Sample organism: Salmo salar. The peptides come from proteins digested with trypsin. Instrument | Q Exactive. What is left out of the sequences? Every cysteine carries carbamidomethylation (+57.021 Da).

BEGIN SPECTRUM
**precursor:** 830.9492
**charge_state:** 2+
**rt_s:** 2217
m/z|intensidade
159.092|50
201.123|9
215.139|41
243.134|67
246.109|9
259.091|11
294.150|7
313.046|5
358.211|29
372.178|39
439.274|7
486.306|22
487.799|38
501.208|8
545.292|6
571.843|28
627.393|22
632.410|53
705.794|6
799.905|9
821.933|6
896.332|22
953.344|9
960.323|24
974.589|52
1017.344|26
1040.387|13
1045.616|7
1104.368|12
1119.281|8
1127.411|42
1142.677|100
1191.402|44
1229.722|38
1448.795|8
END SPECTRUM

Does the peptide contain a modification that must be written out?
No reportable modification.

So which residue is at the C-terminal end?
It is lysine (K).

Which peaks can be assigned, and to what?
1142.677 = y10, 974.589 = y8, 159.092 = Imm-W, 1229.722 = y11, 487.799 = y8^2, 571.843 = y10^2, 627.393 = y5, 246.109 = b3, 501.208 = b5-H2O, 1045.616 = y9, 439.274 = y7^2

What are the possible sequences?
SGTWSPAPHIRPVQK, probability 99%